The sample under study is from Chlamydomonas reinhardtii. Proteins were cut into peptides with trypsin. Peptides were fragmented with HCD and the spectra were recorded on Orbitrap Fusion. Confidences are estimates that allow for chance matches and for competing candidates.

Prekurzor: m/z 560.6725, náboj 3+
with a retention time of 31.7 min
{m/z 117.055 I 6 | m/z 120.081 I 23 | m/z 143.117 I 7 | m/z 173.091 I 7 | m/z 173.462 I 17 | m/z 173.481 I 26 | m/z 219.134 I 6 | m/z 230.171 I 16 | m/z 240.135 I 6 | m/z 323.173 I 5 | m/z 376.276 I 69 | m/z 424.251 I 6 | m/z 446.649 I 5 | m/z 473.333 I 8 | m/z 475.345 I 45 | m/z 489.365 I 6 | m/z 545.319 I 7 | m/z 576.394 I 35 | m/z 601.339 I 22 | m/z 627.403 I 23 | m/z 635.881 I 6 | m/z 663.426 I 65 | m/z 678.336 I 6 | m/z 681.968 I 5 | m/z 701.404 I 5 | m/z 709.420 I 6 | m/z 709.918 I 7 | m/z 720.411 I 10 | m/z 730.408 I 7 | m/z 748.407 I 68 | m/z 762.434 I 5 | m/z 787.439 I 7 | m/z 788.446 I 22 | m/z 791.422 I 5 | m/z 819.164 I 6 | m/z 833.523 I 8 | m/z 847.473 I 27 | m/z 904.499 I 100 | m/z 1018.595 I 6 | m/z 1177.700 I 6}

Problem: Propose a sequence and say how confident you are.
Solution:
1. [TMT6plex]-LEEFVGISTVK[TMT6plex] | 99%

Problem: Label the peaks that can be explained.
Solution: b(6) at 904.499 | y(1) at 376.276 | b(4) at 748.407 | y(4) at 663.426 | y(2) at 475.345 | y(3) at 576.394 | b(5) at 847.473 | immonium F at 120.081 | b(3) at 601.339 | cleaved tag at 230.171 | a(4) at 720.411 | y(6) at 833.523 | b(4)-H2O at 730.408

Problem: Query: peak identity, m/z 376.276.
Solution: Identity of m/z 376.276: y(1) - the last residue (K), charge 1+.